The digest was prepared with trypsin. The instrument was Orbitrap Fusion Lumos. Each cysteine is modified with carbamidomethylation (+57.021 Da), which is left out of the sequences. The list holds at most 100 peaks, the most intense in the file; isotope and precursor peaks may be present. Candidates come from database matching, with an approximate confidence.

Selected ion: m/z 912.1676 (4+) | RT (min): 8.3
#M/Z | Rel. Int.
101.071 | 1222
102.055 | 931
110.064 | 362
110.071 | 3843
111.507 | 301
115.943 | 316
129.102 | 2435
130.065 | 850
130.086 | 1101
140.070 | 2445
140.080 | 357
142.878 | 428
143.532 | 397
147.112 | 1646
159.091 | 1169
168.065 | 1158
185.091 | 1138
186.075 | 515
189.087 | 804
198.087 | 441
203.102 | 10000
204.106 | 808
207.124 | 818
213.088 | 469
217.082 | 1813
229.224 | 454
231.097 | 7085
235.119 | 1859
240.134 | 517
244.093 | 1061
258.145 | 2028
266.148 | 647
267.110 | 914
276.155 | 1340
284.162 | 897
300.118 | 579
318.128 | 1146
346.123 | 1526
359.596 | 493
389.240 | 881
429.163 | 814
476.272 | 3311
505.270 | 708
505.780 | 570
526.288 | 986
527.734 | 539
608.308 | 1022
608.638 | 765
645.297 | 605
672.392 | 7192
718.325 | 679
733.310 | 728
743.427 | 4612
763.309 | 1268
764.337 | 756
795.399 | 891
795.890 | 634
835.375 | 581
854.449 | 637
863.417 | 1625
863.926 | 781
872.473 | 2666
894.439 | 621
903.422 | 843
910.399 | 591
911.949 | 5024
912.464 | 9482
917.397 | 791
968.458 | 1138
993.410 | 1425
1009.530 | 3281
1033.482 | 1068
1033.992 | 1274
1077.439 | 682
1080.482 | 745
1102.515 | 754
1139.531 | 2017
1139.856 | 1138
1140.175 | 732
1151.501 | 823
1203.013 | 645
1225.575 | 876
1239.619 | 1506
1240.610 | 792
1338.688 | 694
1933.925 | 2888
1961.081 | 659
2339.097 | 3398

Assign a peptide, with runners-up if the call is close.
{"TESEESSKDWQSSVDQPHSYVTEHEAPVSLEK": "firm"}

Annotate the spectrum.
| m/z | ion |
|---|---|
| 147.112 | y1 |
| 276.155 | y2 |
| 389.240 | y3 |
| 476.272 | y4 |
| 672.392 | y6 |
| 743.427 | y7 |
| 872.473 | y8 |
| 1009.530 | y9 |
| 505.270 | y9 2+ |
| 1239.619 | y11 |
| 1338.688 | y12 |
| 863.417 | y15 2+ |
| 608.308 | y16 3+ |
| 1033.482 | y18 2+ |
| 2339.097 | y21 |
| 231.097 | b2 |
| 318.128 | b3 |
| 993.410 | b9 |
| 129.102 | y1-H2O |
| 130.086 | y1-NH3 |
| 258.145 | y2-H2O |
| 854.449 | y8-H2O |
| 1933.925 | y17-NH3 |
| 1225.575 | y22-NH3 2+ |
| 213.088 | b2-H2O |
| 300.118 | b3-H2O |
| 429.163 | b4-H2O |
| 203.102 | a2 |
| 189.087 | int. ES-CO |
| 207.124 | int. PH-CO |
| 217.082 | int. ES |
| 235.119 | int. PH |
| 244.093 | int. DQ |
| 266.148 | int. PVS-H2O |
| 267.110 | int. EH |
| 284.162 | int. PVS |
| 346.123 | int. ESE |
| 526.288 | int. PVSLE |
| 101.071 | immonium Q |
| 102.055 | immonium E |
| 110.071 | immonium H |
| 159.091 | immonium W |
| 204.106 | a2 isotope |
| 608.638 | y16 3+ isotope |
| 863.926 | y15 2+ isotope |
| 1033.992 | y18 2+ isotope |

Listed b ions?
b2, b3 and b9.

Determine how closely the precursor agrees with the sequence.
By calculation the m/z is 912.1670, which means an error of +0.6 ppm.